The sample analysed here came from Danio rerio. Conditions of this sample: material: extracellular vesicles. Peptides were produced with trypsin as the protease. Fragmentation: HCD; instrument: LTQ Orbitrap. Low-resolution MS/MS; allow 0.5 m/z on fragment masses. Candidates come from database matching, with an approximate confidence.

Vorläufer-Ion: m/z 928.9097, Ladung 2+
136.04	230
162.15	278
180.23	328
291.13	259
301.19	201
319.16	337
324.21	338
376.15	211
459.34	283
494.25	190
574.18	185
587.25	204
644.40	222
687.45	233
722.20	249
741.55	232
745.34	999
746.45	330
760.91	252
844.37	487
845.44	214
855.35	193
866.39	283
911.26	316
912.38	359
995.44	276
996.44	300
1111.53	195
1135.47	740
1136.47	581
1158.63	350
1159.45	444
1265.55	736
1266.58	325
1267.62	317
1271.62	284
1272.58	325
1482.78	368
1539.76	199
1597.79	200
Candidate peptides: {"[Acetyl]-FETGNMC[Carbamidomethyl]MVTGGANLGR": "60%", "none of these": "40%"}
Observed mass: 1855.805 Da
Explained peaks: y4 459.34, y6 587.25, y7 644.40, y8 745.34, y9 844.37, y11 1135.47, y12 1266.58, b2 319.16, b6 722.20, y15-H2O(2+) 760.91, b2-H2O 301.19, b5-NH3 574.18, b8-H2O 995.44, a1 162.15, a2 291.13, y8+i 746.45, y9+i 845.44, y11+i 1136.47, y12+i 1267.62